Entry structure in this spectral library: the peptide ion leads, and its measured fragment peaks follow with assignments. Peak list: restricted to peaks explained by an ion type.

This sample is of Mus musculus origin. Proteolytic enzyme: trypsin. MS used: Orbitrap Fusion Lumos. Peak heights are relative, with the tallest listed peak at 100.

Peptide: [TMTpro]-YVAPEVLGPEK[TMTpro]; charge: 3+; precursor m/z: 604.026
136.075 = 10 <imm(Y)>
155.081 = 7 <int GP>
199.107 = 11 <int PE-CO>
227.102 = 22 <int PE>
305.214 = 18 <tag ion>
326.171 = 5 <int PEV>
440.283 = 9 <a1>
451.320 = 57 <y1>
468.277 = 30 <b1>
539.351 = 4 <a2>
562.351 = 9 <y2-H2O>
567.346 = 45 <b2>
580.362 = 32 <y2>
638.383 = 100 <b3>
659.404 = 4 <y3-H2O>
677.414 = 56 <y3>
734.436 = 37 <y4>
836.482 = 8 <a5>
847.518 = 5 <y5>
864.477 = 74 <b5>
935.550 = 6 <a6>
963.544 = 23 <b6>
Certainty: firm, 99%

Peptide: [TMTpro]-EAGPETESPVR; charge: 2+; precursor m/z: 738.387
158.092 = 13 <y1-NH3>
175.119 = 88 <y1>
257.160 = 13 <y2-NH3>
284.123 = 17 <int GPE>
305.214 = 23 <tag ion>
310.139 = 22 <int PET-H2O>
328.150 = 11 <int PET>
354.213 = 52 <y3-NH3>
355.161 = 7 <int AGPE>
371.240 = 36 <y3>
406.261 = 17 <a1>
434.257 = 47 <b1>
441.245 = 35 <y4-NH3>
458.272 = 100 <y4>
505.293 = 22 <b2>
544.224 = 10 <int PETES>
562.315 = 34 <b3>
587.314 = 8 <y5>
670.352 = 10 <y6-H2O>
688.361 = 41 <y6>
760.418 = 8 <a5>
788.410 = 25 <b5>
889.455 = 11 <b6>
914.457 = 22 <y8>
971.477 = 24 <y9>
1018.498 = 11 <b7>
1042.514 = 75 <y10>
1087.527 = 8 <b8-H2O>
1105.526 = 9 <b8>
1475.765 = 73 <prec>
Certainty: firm, 99%